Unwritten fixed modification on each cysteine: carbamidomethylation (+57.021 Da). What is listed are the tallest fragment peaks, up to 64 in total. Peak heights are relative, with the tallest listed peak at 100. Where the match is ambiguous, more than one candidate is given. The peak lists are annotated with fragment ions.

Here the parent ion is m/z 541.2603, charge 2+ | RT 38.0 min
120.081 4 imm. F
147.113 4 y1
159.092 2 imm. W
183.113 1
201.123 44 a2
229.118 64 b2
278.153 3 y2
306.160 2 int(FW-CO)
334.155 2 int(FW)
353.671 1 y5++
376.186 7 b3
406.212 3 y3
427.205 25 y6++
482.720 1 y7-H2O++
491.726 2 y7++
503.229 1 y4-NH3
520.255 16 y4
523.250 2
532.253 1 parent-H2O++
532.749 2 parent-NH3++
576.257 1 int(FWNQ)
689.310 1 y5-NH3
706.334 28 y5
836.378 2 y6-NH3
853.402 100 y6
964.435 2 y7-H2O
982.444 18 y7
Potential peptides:
  VEFWNQMK - secure, 99%
Mods: none
Molecular formula: C50H72N12O13S
Calculated mass: 1080.5063 Da
Error: -0.2 ppm
Explained intensity: 99%
Observed mass: 1080.506 Da

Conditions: Sample details: run type: standard. Fragmentation was done with HCD. Sample: chemically synthesised peptides.